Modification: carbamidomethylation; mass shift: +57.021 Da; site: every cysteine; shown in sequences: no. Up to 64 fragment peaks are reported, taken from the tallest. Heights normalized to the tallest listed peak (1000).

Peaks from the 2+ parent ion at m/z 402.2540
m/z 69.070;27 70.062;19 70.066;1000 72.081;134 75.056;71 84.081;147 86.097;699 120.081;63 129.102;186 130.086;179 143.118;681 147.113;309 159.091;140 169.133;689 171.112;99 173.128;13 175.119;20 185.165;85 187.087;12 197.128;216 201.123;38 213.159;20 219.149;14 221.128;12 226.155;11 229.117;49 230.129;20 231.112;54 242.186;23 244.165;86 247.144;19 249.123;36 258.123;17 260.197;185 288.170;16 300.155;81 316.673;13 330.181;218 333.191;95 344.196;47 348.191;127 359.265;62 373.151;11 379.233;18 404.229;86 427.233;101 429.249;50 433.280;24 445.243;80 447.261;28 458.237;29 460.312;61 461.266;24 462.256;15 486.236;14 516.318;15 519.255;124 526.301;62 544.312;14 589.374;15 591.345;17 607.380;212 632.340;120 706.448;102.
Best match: PVFTVIK (high, 99%)
Mods: none
Theoretical neutral mass: 802.4953 Da
Intensity explained: 73%
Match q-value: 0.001
Source protein: Aminopeptidase (PBR_2509, D8DZE9)
Stretches of unproven order: none
Assignments:
70.07 → immonium P
72.08 → immonium V
84.08 → immonium K-17
86.10 → immonium L/I
120.08 → immonium F
129.10 → y1-18
130.09 → y1-17
147.11 → y1
169.13 → a2
173.13 → TV-28 internal
185.17 → VI-28 internal
197.13 → b2
201.12 → TV internal
213.16 → VI internal
219.15 → VF-28 internal
221.13 → FT-28 internal
231.11 → FT-18 internal
242.19 → y2-18
247.14 → VF internal
249.12 → FT internal
260.20 → y2
330.18 → VFT-18 internal
344.20 → b3
348.19 → VFT internal
359.27 → y3
427.23 → b4-18
445.24 → b4
447.26 → VFTV internal
460.31 → y4
516.32 → a5
526.30 → b5-18
544.31 → b5
589.37 → y5-18
607.38 → y5
706.45 → y6

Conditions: Derived from Segatella baroniae B14. Sample conditions: strain: B14; material: cells; medium: M2-B. Cleaved with trypsin. The instrument in this experiment was Q Exactive HF; ions were fragmented by HCD.